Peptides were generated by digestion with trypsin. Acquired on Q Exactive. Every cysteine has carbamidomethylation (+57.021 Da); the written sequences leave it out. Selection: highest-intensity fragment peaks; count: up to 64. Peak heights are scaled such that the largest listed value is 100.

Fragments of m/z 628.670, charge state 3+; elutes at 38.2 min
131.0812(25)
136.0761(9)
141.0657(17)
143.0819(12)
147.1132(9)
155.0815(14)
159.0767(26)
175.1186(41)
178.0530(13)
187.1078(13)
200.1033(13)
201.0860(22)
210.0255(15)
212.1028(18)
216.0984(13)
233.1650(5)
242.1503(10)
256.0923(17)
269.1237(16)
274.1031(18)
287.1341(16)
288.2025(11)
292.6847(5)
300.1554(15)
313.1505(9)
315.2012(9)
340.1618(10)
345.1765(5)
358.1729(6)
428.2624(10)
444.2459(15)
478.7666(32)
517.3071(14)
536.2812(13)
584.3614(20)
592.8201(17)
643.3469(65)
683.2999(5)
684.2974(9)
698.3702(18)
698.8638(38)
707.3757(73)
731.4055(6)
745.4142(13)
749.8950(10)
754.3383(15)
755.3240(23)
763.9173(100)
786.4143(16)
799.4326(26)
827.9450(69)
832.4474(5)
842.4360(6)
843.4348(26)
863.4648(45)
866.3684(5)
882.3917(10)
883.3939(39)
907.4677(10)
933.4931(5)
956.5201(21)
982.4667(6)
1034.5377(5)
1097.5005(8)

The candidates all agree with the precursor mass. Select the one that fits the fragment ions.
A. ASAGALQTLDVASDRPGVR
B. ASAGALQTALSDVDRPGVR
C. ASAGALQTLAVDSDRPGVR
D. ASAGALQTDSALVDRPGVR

Selected: A, ASAGALQTLDVASDRPGVR. In terms of matched b and y ions, the counts are 18 for A, 14 for B, 16 for C and 14 for D.

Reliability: 0.99
Fragment annotation: [(763.9173, "y14++"), (707.3757, "y13++"), (827.9450, "y16++"), (643.3469, "y12++"), (863.4648, "y17++"), (175.1186, "y1"), (698.8638, "y13-NH3++"), (478.7666, "y9++"), (159.0767, "b2"), (799.4326, "y15++"), (131.0812, "a2"), (956.5201, "y9"), (584.3614, "y5"), (212.1028, "b3-H2O"), (274.1031, "int ASD"), (698.3702, "y13-H2O++"), (592.8201, "y11++"), (141.0657, "b2-H2O"), (256.0923, "int ASD-H2O"), (269.1237, "b4-H2O"), (287.1341, "b4"), (786.4143, "y7"), (155.0815, "int PG"), (216.0984, "int SAG"), (536.2812, "y10++"), (200.1033, "int AGA"), (242.1503, "int LQ"), (428.2624, "y4"), (340.1618, "b5-H2O"), (358.1729, "b5"), (292.6847, "y5++")]
Likely interfering peptide: AADEVIDHTTTDVTAAVR, 3+, precursor 628.98. Ions: b2 143.0819, y5 517.3071, y7 731.4055, y8 832.4474, y9 933.4931